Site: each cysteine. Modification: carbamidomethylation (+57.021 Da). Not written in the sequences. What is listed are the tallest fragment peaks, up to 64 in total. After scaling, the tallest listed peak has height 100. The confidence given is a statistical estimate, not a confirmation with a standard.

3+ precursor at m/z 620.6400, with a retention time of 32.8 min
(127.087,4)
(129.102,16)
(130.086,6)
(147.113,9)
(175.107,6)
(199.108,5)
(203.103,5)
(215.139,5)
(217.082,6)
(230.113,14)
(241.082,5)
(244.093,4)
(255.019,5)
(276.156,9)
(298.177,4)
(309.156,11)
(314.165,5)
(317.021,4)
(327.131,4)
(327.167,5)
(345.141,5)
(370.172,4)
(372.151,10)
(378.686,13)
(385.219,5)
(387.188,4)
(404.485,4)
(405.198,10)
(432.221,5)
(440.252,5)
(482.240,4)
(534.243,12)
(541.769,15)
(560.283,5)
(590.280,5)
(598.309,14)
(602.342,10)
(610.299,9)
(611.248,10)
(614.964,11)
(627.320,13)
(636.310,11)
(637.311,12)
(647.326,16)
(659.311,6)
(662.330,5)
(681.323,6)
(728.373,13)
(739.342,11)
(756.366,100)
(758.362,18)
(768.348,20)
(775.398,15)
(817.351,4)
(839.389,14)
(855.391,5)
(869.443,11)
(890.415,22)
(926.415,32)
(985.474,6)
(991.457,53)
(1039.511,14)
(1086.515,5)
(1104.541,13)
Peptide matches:
1. KQQNQEITDQLEEEK | 0.99
Mods: none | Molecular formula: C76H126N22O32 | Error: +3.9 ppm | Share of listed intensity explained: 61% | Cleavages seen: 11 of 14 | Source protein: Golgin subfamily A member 2 (GOLGA2, Q08379) | Protein positions: 188-202 | Organism: Homo sapiens
Peak assignments:
756.366,b6
991.457,y8
890.415,y7
758.362,y6-NH3
647.326,y5
129.102,y1-H2O
627.320,b5
1104.541,y9
728.373,a6
378.686,b6++
534.243,y4
869.443,b7
739.342,b6-NH3
614.964,precursor-NH3+++
372.151,internal NQE
405.198,y3
276.156,y2
610.299,b5-NH3
147.113,y1
130.086,y1-NH3
217.082,internal TD
681.323,y11++
345.141,internal TDQ
215.139,internal IT
385.219,b3
1086.515,y9-H2O
314.165,b5++
203.103,y3++
482.240,b4-NH3
387.188,y3-H2O
244.093,internal DQ
327.131,internal TDQ-H2O
370.172,b6-NH3++

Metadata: The sample was taken from Homo sapiens. Fragmented by HCD.